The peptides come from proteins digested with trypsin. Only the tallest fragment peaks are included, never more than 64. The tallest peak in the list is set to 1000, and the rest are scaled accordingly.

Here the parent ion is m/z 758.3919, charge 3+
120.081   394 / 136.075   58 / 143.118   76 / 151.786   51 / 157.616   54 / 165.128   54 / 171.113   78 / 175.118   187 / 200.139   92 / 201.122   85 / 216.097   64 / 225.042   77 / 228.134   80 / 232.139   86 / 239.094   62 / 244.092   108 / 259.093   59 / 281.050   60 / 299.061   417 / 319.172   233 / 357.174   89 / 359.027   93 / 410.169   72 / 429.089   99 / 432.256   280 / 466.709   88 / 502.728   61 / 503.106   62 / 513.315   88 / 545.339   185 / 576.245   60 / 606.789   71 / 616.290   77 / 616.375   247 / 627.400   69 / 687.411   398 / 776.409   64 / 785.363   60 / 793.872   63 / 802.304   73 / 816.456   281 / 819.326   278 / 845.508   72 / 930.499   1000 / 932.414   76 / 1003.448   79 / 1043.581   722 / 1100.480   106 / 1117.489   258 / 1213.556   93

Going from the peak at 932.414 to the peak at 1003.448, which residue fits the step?
Spacing 71.034 -> alanine (A), residue mass 71.037.

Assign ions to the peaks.
y1 (175.118), internal NI-CO (200.139), internal LS (201.122), internal NE-CO (216.097), internal NI (228.134), y2 (232.139), internal NE (244.092), y3 (319.172), internal INE (357.174), y4 (432.256), y5 (545.339), b6 (576.245), y6 (616.375), y7 (687.411), b9-NH3 (802.304), y8 (816.456), b9 (819.326), y9 (930.499), b10 (932.414), b11 (1003.448), y10 (1043.581), b12 (1117.489), b13-NH3 (1213.556)

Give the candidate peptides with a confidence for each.
QTAGM[Oxidation]AGADLANIINEAALLSGR
Assignment confidence: 0.99
Next best: none

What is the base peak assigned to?
For m/z 930.499, the assignment is y9: the last 9 residues (NEAALLSGR), charge 1+.